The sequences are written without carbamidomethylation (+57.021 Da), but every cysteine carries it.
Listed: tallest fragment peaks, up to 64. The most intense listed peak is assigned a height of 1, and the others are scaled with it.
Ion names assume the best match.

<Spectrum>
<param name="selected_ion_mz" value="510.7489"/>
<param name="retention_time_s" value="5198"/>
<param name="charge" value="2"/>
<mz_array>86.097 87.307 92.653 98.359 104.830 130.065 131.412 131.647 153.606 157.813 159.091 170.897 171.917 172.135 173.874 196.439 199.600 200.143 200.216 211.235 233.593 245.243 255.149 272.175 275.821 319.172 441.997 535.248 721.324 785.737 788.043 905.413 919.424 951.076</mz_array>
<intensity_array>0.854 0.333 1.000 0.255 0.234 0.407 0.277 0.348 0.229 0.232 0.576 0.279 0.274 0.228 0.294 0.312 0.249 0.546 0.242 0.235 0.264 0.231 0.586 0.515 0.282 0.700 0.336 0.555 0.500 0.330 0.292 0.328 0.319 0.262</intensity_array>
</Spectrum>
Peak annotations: y3+ +GSR (319.17); y5+ +TD (535.25); y6+ +W (721.32); a2+ (272.18); imm L/I (86.10); imm W (159.09)
Top hit: WLWTDGSR
Certainty: 90%
Could also be: none in contention
Modifications: none
Molecular formula: C47H65N13O13
Mass error: +0.8 ppm
Matched intensity: 29%
Bonds covered: 3 of 7

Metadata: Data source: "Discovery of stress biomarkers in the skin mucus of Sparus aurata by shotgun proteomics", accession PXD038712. The sample under study is from Sparus aurata. Conditions of this sample: material: skin mucus; treatment: hypoxia. Peptides were generated by digestion with trypsin. The instrument was Q Exactive.